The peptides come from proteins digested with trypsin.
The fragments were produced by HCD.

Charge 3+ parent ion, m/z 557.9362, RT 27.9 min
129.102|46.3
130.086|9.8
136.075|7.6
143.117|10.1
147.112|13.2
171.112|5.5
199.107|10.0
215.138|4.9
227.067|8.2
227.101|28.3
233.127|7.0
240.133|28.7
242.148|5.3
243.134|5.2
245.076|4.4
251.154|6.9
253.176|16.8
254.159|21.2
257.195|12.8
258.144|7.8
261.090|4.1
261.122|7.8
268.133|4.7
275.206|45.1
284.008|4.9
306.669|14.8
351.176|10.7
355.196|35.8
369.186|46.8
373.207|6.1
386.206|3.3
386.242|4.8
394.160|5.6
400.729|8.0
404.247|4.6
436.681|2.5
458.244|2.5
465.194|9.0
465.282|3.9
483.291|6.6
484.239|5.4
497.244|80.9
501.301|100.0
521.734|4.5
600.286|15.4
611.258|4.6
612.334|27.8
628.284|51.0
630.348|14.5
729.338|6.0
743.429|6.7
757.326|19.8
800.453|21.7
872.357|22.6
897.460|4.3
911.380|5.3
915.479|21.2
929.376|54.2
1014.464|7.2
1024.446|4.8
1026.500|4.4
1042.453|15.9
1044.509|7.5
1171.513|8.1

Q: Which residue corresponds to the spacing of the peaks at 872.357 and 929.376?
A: A gap of 57.019 fits glycine (G), residue mass 57.021.

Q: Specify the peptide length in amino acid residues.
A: The peptide has 14 residues.

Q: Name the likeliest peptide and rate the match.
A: RPDQMEDGLEPEKK
Est. probability: 99%

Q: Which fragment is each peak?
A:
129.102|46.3 y1-H2O+
130.086|9.8 y1-NH3+
136.075|7.6 n/a
143.117|10.1 internal GL-CO
147.112|13.2 y1+
171.112|5.5 internal GL
199.107|10.0 internal EP-CO
215.138|4.9 internal LE-CO
227.067|8.2 internal ED-H2O
227.101|28.3 internal EP
233.127|7.0 n/a
240.133|28.7 internal EK-H2O
242.148|5.3 y4-H2O++
243.134|5.2 internal LE
245.076|4.4 internal ED
251.154|6.9 y4++
253.176|16.8 n/a
254.159|21.2 b2+
257.195|12.8 y2-H2O+
258.144|7.8 internal EK
261.090|4.1 internal ME
261.122|7.8 n/a
268.133|4.7 n/a
275.206|45.1 y2+
284.008|4.9 n/a
306.669|14.8 y5-H2O++
351.176|10.7 b3-H2O+
355.196|35.8 internal PEK
369.186|46.8 b3+
373.207|6.1 n/a
386.206|3.3 n/a
386.242|4.8 y3-H2O+
394.160|5.6 n/a
400.729|8.0 y7++
404.247|4.6 y3+
436.681|2.5 b7++
458.244|2.5 y8++
465.194|9.0 b8++
465.282|3.9 n/a
483.291|6.6 y4-H2O+
484.239|5.4 internal EPEK
497.244|80.9 b4+
501.301|100.0 y4+
521.734|4.5 b9++
600.286|15.4 a5+
611.258|4.6 b5-NH3+
612.334|27.8 y5-H2O+
628.284|51.0 b5+
630.348|14.5 y5+
729.338|6.0 n/a
743.429|6.7 y6+
757.326|19.8 b6+
800.453|21.7 y7+
872.357|22.6 b7+
897.460|4.3 y8-H2O+
911.380|5.3 b8-H2O+
915.479|21.2 y8+
929.376|54.2 b8+
1014.464|7.2 a9+
1024.446|4.8 b9-H2O+
1026.500|4.4 y9-H2O+
1042.453|15.9 b9+
1044.509|7.5 y9+
1171.513|8.1 b10+

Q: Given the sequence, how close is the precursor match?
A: The expected m/z is 557.9384, making the error -4.0 ppm.

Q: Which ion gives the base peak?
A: That peak, m/z 501.301, is y4+: the last 4 residues (PEKK), charge 1+.

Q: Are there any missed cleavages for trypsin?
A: 1 missed: after K13.

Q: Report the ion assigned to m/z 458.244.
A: The annotation at m/z 458.244 is y8++, which stands for the last 8 residues (DGLEPEKK), charge 2+.